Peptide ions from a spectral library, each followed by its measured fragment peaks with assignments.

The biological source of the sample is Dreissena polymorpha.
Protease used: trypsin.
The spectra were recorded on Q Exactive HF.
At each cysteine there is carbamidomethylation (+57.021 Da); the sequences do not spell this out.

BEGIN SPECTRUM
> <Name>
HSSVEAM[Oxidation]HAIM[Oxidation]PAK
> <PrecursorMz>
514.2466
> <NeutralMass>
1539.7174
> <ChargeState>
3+
m/z,intensité,attribution
110.072,100,imm(H)
120.081,7,
129.102,37,y1-H2O
130.086,16,y1-NH3
133.044,1,
138.066,1,
141.102,2,internal PA-CO
147.113,20,y1
152.082,4,
156.077,1,
159.113,5,internal SV-CO
169.097,1,internal PA
179.093,2,
181.096,1,
184.071,4,
187.107,4,internal SV
195.040,1,
197.103,5,a2
207.087,2,b2-H2O
209.104,4,internal HA
212.066,2,
218.149,5,y2
221.103,1,
225.098,19,b2
229.093,2,
230.150,2,
245.097,2,internal M[Oxidation]P
256.128,5,
257.160,2,
258.144,4,
270.621,1,b5 2+
272.101,2,
275.168,1,
314.113,1,
315.203,28,y3
342.108,1,
351.166,1,
360.212,2,y7-CH4SO 2+
369.177,1,
383.205,2,a4
386.206,2,
392.211,4,y7 2+
393.188,5,b4-H2O
398.240,7,y4-CH4SO
405.222,2,
411.199,5,b4
416.190,8,
433.733,1,
434.191,6,
439.186,2,b8-H2O 2+
442.703,2,
448.189,11,b8 2+
451.708,9,
457.225,1,
462.239,2,y4
465.579,2,
469.225,2,internal M[Oxidation]HAI
470.215,2,
471.584,4,
474.220,2,
474.705,4,b9-H2O 2+
475.717,1,
483.710,14,b9 2+
486.905,2,
492.913,2,precursor-CH4SO 3+
499.245,4,
508.247,6,precursor-H2O 3+
511.322,5,y5-CH4SO
517.249,2,
522.231,2,b5-H2O
526.248,8,
526.742,1,
531.245,1,b10-H2O 2+
540.247,22,b5
549.769,5,
564.244,2,
572.762,2,
575.320,5,y5
581.771,8,
582.366,9,
584.258,2,
593.267,5,b6-H2O
604.766,2,b11-H2O 2+
611.275,10,b6
613.766,2,b11 2+
614.267,4,
626.810,2,
637.310,1,
646.360,8,y6
676.308,2,
693.283,2,
694.318,7,b7-CH4SO
719.421,7,y7-CH4SO
740.298,2,b7-H2O
758.316,7,b7
783.416,2,y7
802.456,1,
822.330,7,
937.494,2,y9-CH4SO
938.462,2,
END SPECTRUM
Posterior probability: 99%

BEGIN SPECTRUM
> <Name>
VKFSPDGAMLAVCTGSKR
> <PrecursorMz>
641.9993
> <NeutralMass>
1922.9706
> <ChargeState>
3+
m/z,intensité,attribution
136.076,58,
143.117,6,internal AV-CO
147.112,12,
157.133,5,
158.093,10,y1-NH3
171.112,10,internal AV
173.129,5,
175.119,52,y1
183.149,14,
185.092,6,internal SP
198.123,6,internal SK-H2O
201.087,12,
201.124,6,
207.113,16,internal FS-CO
211.144,6,b2-NH3
213.087,18,internal PD
215.115,10,
215.139,10,
216.135,23,internal SK
228.134,7,
228.170,25,b2
231.096,5,
232.140,14,
235.108,17,internal FS
240.099,5,
241.082,5,
249.160,4,
259.092,5,
260.107,4,internal VC
270.108,15,internal PDG
287.137,4,
301.129,5,
304.166,18,
312.120,12,
319.173,5,
321.192,6,
331.210,19,
341.146,26,internal PDGA
345.176,5,
354.676,20,y6 2+
375.240,14,b3
389.214,4,
391.195,19,
396.187,14,
404.210,5,y7 2+
410.161,4,
432.256,65,
447.266,22,y4
472.184,6,internal PDGAM
531.324,55,
547.282,6,
548.316,37,y5
561.788,4,y10 2+
585.273,13,internal PDGAML
586.302,14,
602.324,5,
609.305,4,
625.820,5,y12 2+
626.320,13,
656.303,11,
659.384,34,
660.376,23,
691.324,5,y6-NH3
703.340,10,
708.345,100,y6
715.417,5,
716.414,6,
731.860,43,y14 2+
759.429,5,
772.474,4,
775.378,21,y15 2+
791.373,4,
802.407,23,b8
807.413,77,y7
822.399,4,
824.404,4,
834.377,12,
836.412,7,
837.405,5,
840.400,4,y16-NH3 2+
848.415,5,
848.915,15,y16 2+
858.420,5,
861.416,5,y8-NH3
878.451,96,y8
933.454,27,b9
947.477,6,
954.953,4,
974.491,5,y9-NH3
987.519,6,
991.534,57,y9
1018.497,5,
1046.522,12,b10
1074.552,17,
1117.561,11,b11
1122.577,40,y10
1193.618,15,y11
1250.626,15,y12
1365.664,6,y13
1462.707,4,y14
END SPECTRUM
Posterior probability: 99%